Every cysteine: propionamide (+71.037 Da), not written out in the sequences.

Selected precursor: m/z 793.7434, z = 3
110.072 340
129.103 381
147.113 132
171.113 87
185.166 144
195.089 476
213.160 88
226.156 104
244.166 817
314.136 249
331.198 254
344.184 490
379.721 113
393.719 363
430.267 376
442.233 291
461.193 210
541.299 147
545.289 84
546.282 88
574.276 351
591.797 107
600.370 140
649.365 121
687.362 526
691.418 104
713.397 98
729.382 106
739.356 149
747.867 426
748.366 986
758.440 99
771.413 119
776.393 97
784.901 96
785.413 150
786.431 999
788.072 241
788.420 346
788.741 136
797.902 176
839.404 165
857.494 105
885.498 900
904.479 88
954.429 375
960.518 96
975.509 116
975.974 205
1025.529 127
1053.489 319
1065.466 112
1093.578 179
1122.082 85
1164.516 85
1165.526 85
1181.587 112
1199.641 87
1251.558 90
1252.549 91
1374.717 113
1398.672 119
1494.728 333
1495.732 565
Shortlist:
1) HGHEILVVPTDKVDYMDVSPK (0.99)
PTMs: none
Formula: C106H167N27O33S
Calculated monoisotopic mass: 2378.1940 Da
Error: +6.0 ppm
Explained intensity: 70%
Bond coverage: 15 of 20
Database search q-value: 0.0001
Protein match: DNA-directed RNA polymerase subunit beta (rpoB, A0A1M6LZP6)
Neutral mass: 2378.208 Da
Residues the ladder does not order: H1-G2, H3-E4, P9-D11, Y15-M16
Fragment ions: 110.072 -> imm H | 129.103 -> y1-H2O | 147.113 -> y1 | 185.166 -> int LV-CO | 195.089 -> b2 | 213.160 -> int LV | 226.156 -> y2-H2O | 244.166 -> y2 | 314.136 -> b3-H2O | 331.198 -> y3 | 344.184 -> b6++ | 393.719 -> b7++ | 430.267 -> y4 | 442.233 -> int PTDK | 461.193 -> b4 | 541.299 -> int PTDKV | 545.289 -> y5 | 546.282 -> a5 | 574.276 -> b5 | 687.362 -> b6 | 713.397 -> b13++ | 739.356 -> y13-NH3++ | 747.867 -> y13++ | 758.440 -> a7 | 786.431 -> b7 | 788.072 -> prec-NH3+++ | 839.404 -> y7 | 885.498 -> b8 | 954.429 -> y8 | 1053.489 -> y9 | 1181.587 -> y10 | 1494.728 -> y13 | 1495.732 -> y13 M+1

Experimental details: Species: Desulfofundulus sp. TPOSR. Experimental condition: strain: TPOSR (DSM 110707); genome: GCF_011393055.1; material: cells; treatment: lactate (20 mM) as electron donor; time: mid-exponential phase. Cleavage enzyme: trypsin. Tandem mass spectra were obtained on Orbitrap Exploris 480 by means of HCD fragmentation.